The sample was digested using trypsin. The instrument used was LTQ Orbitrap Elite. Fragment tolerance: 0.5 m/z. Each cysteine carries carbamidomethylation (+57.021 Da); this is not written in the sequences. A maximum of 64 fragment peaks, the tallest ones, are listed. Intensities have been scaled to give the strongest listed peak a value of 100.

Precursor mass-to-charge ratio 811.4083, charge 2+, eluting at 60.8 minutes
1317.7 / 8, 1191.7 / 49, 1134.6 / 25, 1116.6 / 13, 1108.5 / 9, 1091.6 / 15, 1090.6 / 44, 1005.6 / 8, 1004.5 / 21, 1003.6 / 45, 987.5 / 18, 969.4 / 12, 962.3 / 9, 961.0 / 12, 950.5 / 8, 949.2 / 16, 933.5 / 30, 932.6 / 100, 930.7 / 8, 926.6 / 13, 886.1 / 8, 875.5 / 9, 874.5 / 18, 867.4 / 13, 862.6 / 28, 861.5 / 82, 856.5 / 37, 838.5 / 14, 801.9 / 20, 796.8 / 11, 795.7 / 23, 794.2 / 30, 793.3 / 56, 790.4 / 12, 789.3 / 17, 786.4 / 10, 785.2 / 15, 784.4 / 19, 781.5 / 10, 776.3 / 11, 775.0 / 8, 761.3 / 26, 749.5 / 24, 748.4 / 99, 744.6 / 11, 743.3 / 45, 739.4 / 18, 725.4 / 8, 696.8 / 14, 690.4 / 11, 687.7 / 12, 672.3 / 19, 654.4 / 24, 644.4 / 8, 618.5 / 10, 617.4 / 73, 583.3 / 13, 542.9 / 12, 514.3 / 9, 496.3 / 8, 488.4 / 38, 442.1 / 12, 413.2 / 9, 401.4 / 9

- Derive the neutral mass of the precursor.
  Mass (neutral) 1620.802 Da, computed as (m/z − 1.00728) × 2.

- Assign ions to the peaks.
  y3 +LLR 401.4; y4 +S 488.4; y5 +E 617.4; y6 +M 748.4; y7 +L 861.5; y8 +A 932.6; y9 +A 1003.6; y10 +S 1090.6; y11 +T 1191.7; b7 690.4; b8 +A 761.3; b9 +L 874.5; b11 +ME 1134.6; b4-H2O 413.2; b5-H2O 514.3; b7-H2O 672.3; b8-H2O 743.3; b9-H2O 856.5; b10-H2O 987.5; b11-H2O 1116.6; y5 M+1 618.5; y6 M+1 749.5; y7 M+1 862.6; b9 M+1 875.5; y8 M+1 933.5; y9 M+1 1004.5; y10 M+1 1091.6

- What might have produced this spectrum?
  ETAETSAALMESLLR
P(correct): 99%

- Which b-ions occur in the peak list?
  b7, b8, b9 and b11.

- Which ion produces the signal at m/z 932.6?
  For m/z 932.6, the assignment is y8: the last 8 residues (ALMESLLR), charge 1+.